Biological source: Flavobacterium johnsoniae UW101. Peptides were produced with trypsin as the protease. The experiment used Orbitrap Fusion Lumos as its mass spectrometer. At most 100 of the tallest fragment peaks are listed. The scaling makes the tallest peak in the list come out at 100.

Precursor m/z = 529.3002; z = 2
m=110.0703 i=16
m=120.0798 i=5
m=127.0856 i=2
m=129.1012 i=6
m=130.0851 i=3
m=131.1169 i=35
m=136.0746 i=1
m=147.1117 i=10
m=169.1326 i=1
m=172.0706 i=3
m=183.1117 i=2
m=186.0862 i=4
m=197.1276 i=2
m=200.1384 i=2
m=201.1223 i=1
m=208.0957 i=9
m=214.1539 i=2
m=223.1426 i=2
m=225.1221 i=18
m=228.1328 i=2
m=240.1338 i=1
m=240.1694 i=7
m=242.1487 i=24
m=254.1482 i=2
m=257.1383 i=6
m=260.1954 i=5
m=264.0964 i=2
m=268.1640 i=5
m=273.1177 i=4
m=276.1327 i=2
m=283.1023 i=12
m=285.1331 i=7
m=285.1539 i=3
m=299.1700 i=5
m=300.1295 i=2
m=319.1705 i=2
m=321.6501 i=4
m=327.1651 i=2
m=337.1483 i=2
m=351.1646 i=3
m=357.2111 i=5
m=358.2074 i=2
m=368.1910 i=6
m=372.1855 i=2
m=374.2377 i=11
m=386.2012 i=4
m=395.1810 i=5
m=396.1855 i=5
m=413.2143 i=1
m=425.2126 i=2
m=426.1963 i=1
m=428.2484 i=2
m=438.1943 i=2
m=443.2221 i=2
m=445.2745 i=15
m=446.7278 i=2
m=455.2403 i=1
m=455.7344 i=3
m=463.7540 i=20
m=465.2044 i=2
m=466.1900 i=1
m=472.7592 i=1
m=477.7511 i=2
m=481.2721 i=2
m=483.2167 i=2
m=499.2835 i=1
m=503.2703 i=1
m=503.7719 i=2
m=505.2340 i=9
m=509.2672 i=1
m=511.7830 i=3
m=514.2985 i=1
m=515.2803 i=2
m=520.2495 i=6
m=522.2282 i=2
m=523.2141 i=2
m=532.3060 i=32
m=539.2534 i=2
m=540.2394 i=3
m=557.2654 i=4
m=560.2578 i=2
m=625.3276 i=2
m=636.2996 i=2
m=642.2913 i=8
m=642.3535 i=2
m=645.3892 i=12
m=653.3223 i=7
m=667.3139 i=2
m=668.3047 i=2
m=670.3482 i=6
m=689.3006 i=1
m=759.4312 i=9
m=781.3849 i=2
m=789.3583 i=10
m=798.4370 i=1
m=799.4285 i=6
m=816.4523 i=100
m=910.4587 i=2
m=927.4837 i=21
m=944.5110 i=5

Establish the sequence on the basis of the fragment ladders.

The precursor's neutral mass is 1056.586 Da, given m/z 529.3002 and charge 2+.

Take water plus a proton (19.018) as the start and read the y series from the C-terminus:
y1 147.1117: +128.0939 = K
y2 260.1954: +113.0837 = L/I
y3 374.2377: +114.0423 = N
y4 445.2745: +71.0368 = A
y5 532.3060: +87.0315 = S
y6 645.3892: +113.0832 = L/I
y7 759.4312: +114.0420 = N
y8 816.4523: +57.0211 = G
y9 944.5110: +128.0587 = Q
Beyond the last y ion, up to the whole peptide (MH+): 113.08 = L/I

b series, N-terminal residue first, counted from a proton (1.007):
b2 242.1487: +241.1414 = perhaps L/I + Q (order unknown)
b3 299.1700: +57.0213 = G
b4 413.2143: +114.0443 = N

Peptide matched to the spectrum: LQGNLSANIK, computed mass 1056.593 Da. The ladders do not distinguish L from I.

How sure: 99%
Ion assignments: 129.10 -> y1-H2O; 130.09 -> y1-NH3; 147.11 -> y1; 172.07 -> int GN; 183.11 -> int LS-H2O; 186.09 -> int QG; 200.14 -> int NL-CO; 201.12 -> int LS; 214.15 -> a2; 225.12 -> b2-NH3; 228.13 -> int NL; 242.15 -> b2; 260.20 -> y2; 273.12 -> int SAN; 285.15 -> int GNL; 299.17 -> b3; 300.13 -> int QGN; 357.21 -> y3-NH3; 372.19 -> int GNLS; 374.24 -> y3; 386.20 -> int NLSA; 396.19 -> b4-NH3; 413.21 -> b4; 428.25 -> y4-NH3; 445.27 -> y4; 463.75 -> y9-H2O^2; 472.76 -> y9^2; 509.27 -> b5-NH3; 514.30 -> y5-H2O; 515.28 -> y5-NH3; 532.31 -> y5; 645.39 -> y6; 759.43 -> y7; 781.38 -> b8-NH3; 798.44 -> y8-H2O; 799.43 -> y8-NH3; 816.45 -> y8; 927.48 -> y9-NH3; 944.51 -> y9